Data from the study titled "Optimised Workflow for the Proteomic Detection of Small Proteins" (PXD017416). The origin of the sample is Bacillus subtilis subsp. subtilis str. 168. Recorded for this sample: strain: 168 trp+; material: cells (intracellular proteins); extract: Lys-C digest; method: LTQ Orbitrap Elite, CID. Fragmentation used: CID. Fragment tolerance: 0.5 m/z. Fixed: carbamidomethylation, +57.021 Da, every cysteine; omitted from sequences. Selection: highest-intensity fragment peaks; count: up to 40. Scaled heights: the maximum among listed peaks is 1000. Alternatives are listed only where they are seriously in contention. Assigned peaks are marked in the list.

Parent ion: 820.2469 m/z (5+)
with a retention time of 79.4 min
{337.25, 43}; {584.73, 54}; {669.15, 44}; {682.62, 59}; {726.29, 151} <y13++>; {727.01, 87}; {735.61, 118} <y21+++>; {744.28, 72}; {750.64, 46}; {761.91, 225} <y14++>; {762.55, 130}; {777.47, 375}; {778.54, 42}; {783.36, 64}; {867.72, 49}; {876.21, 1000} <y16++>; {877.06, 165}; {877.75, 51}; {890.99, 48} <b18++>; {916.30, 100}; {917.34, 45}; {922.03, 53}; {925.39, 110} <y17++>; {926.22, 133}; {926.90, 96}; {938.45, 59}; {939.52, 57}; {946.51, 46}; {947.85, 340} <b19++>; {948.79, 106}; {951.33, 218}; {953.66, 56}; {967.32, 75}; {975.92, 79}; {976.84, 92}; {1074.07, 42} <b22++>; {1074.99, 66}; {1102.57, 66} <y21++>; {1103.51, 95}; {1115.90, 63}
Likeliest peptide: ALIVTADANEAVALSARNIPGVTVVEAN[Deamidated]GINVLDVVNHEK
Certainty: 65%
Competing matches: ALIVTADANEAVALSARNIPGVTVVEANGIN[Deamidated]VLDVVNHEK, 10%; ALIVTADANEAVALSARNIPGVTVVEANGINVLDVVN[Deamidated]HEK, 10%
From protein: Large ribosomal subunit protein uL4 (rplD, P42921); Protein's organism: Bacillus subtilis